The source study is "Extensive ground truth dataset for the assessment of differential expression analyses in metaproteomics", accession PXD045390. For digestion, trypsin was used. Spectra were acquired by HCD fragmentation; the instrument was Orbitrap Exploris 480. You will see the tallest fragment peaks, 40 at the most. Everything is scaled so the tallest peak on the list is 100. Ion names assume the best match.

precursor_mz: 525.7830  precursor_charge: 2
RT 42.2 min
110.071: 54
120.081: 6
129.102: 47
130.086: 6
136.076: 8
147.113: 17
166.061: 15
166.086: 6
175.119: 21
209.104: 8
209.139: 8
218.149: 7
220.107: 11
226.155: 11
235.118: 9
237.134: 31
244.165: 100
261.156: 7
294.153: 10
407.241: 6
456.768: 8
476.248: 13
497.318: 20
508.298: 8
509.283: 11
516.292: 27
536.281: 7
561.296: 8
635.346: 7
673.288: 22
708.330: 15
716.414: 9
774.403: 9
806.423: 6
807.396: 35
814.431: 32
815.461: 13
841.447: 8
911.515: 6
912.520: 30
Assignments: 244.165: y2, 110.071: H immonium, 129.102: y1-H2O, 807.396: b8, 814.431: y8, 237.134: b2, 147.113: y1, 476.248: y9 2+, 226.155: y2-H2O, 294.153: b3, 209.139: a2, 536.281: b5, 635.346: b6, 130.086: y1-NH3, 407.241: b4
Top hit: VHGIEVGDPK
Estimated confidence: 99%
Other candidates: none close
Elemental formula: C46H75N13O15 | Monoisotopic mass: 1049.5506 Da | Error: +0.8 ppm | Intensity explained: 56% | Bonds covered: 8 of 9 | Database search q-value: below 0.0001 | Measured neutral mass: 1049.551 Da | Residues the ladder does not order: G7-D8